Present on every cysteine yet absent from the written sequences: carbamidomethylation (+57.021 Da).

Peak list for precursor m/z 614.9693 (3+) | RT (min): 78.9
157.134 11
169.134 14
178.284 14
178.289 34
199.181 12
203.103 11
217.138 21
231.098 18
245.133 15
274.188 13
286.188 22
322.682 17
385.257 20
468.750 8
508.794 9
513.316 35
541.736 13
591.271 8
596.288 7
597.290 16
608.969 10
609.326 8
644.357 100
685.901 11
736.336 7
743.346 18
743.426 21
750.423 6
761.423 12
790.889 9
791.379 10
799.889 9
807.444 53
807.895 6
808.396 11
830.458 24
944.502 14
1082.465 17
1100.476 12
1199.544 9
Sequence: LMTEFNYNSVMQVPR(me) 0.90
Modifications: methylation on R15
Elemental formula: C81H127N21O24S2
Precursor error: +3.1 ppm
Share of listed intensity explained: 59%
Bonds covered: 9 of 14
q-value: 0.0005
Protein: Large ribosomal subunit protein uL5 (rplE, P62401)
Taxon: Escherichia coli
What each peak is: 203.103 -> TE-CO internal, 217.138 -> a2, 231.098 -> TE internal, 245.133 -> b2, 286.188 -> y2, 322.682 -> y5++, 385.257 -> y3, 513.316 -> y4, 608.969 -> precursor-H2O+++, 644.357 -> y5, 736.336 -> b6, 743.426 -> y6, 790.889 -> y13-H2O++, 791.379 -> y13-NH3++, 799.889 -> y13++, 830.458 -> y7, 944.502 -> y8, 1082.465 -> b9-H2O, 1100.476 -> b9, 1199.544 -> b10

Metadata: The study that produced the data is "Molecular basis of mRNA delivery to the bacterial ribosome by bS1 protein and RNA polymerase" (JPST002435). The sample material stems from Escherichia coli. Conditions of this sample: fraction: peptide SEC fraction 9. Peptides were generated by digestion with trypsin. Acquisition details: instrument Orbitrap Fusion Lumos, fragmentation HCD.